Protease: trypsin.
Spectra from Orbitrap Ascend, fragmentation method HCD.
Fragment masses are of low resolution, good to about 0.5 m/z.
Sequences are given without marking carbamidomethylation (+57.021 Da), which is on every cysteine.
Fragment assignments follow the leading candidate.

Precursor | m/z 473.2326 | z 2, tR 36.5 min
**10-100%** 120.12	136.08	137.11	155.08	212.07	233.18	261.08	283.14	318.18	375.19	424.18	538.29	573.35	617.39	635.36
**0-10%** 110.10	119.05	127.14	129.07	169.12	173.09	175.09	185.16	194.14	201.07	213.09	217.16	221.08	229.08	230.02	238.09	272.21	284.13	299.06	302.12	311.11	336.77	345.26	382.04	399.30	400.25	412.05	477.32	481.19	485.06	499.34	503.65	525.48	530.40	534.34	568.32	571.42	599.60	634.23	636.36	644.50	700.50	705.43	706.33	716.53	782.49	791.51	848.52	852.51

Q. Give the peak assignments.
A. [(155.08, "y1 +K[Label:13C(6)15N(2)]"), (212.07, "y2 +G"), (375.19, "y3 +Y"), (538.29, "y4 +Y"), (635.36, "y5 +P"), (318.18, "y5++"), (311.11, "b2 +YF"), (194.14, "y2-H2O"), (283.14, "a2"), (120.12, "immonium F"), (636.36, "y5 iso1")]

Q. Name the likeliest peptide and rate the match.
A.
* YFPYYGK[Label:13C(6)15N(2)] (prob. 99%)

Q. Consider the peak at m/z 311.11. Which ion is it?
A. The annotation at m/z 311.11 is b2, which stands for the first 2 residues (YF), charge 1+.

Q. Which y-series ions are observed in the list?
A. y1, y2, y3, y4 and y5.

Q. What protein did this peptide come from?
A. Sodium/potassium-transporting ATPase subunit beta-2 (ATP1B2, P14415), residues 227 to 233 (shared; other genes: 2).